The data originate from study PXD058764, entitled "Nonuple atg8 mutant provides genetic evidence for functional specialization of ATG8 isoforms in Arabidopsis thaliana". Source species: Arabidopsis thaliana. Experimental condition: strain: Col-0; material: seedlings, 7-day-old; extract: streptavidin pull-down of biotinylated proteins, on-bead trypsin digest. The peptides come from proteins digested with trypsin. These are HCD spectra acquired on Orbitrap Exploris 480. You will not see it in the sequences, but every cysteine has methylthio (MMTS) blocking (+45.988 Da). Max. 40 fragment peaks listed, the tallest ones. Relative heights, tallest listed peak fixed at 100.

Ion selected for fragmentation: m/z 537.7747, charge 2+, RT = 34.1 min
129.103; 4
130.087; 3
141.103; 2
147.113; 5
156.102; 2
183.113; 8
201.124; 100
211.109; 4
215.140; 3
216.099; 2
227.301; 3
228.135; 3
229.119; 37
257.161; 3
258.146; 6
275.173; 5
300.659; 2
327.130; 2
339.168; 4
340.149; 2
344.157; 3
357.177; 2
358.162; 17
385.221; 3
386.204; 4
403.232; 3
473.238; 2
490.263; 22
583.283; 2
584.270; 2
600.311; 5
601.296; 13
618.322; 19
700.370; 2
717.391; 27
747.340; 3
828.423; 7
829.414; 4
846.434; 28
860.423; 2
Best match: DLEVQSQQK
Match probability: 99%
Lower-ranked matches: nothing close
Chemical formula: C44H75N13O18
Precursor error: -0.4 ppm
Bonds covered: 7 of 8
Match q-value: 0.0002
Order not fixed by the main ion series: D1-L2
Assigned peaks: 129.10 y(1)-H2O, 130.09 y(1)-NH3, 147.11 y(1), 201.12 a(2), 211.11 b(2)-H2O, 216.10 int. QS, 228.14 int. VQ, 229.12 b(2), 257.16 y(2)-H2O, 258.15 y(2)-NH3, 275.17 y(2), 300.66 y(5)-H2O²⁺, 339.17 int. EVQ-H2O, 340.15 b(3)-H2O, 344.16 int. QSQ, 357.18 int. EVQ, 358.16 b(3), 385.22 y(3)-H2O, 386.20 y(3)-NH3, 403.23 y(3), 473.24 y(4)-NH3, 490.26 y(4), 600.31 y(5)-H2O, 601.30 y(5)-NH3, 618.32 y(5), 700.37 y(6)-NH3, 717.39 y(6), 828.42 y(7)-H2O, 829.41 y(7)-NH3, 846.43 y(7)